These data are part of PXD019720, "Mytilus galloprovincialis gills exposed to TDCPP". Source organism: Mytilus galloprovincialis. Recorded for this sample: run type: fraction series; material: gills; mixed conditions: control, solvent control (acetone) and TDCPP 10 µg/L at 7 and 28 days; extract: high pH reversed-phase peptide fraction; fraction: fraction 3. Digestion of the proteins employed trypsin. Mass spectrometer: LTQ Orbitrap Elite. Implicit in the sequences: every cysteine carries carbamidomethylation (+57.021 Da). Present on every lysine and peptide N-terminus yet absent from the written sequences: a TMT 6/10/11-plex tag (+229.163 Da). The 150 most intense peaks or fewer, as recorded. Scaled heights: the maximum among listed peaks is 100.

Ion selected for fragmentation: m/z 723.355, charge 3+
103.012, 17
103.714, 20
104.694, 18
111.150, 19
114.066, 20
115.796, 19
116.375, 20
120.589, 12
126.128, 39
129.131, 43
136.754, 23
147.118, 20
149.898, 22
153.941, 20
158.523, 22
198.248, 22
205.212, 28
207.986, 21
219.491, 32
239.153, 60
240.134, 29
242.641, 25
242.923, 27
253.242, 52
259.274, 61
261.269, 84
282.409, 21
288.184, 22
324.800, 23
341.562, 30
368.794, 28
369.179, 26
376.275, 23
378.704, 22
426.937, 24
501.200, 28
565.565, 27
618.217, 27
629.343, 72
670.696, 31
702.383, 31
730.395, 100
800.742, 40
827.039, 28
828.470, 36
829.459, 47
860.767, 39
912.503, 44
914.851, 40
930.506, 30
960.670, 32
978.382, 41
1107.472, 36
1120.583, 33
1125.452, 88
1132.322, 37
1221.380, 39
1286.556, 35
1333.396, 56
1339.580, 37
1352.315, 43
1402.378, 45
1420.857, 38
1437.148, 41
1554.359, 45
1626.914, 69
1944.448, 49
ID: VQGDTVTLFDNCEEVGR (highly likely, 90%)
Modified residues: only the fixed ones; Molecular formula: C88[13C]4H147N24[15N]O33S; Bonds covered: 6 of 16; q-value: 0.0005; Source protein: Collagen, type XVIII, alpha (MGAL_10B039461, A0A8B6F802); Precursor neutral mass: 2167.043 Da; Order not shown by the fragments: V1-D4, D10-R17
Peaks accounted for: 978.382 is y8, 1125.452 is y9, 1339.580 is y11, 629.343 is b4, 730.395 is b5, 829.459 is b6, 930.506 is b7, 1107.472 is y9-H2O, 912.503 is b7-H2O, 126.128 is reporter, 129.131 is reporter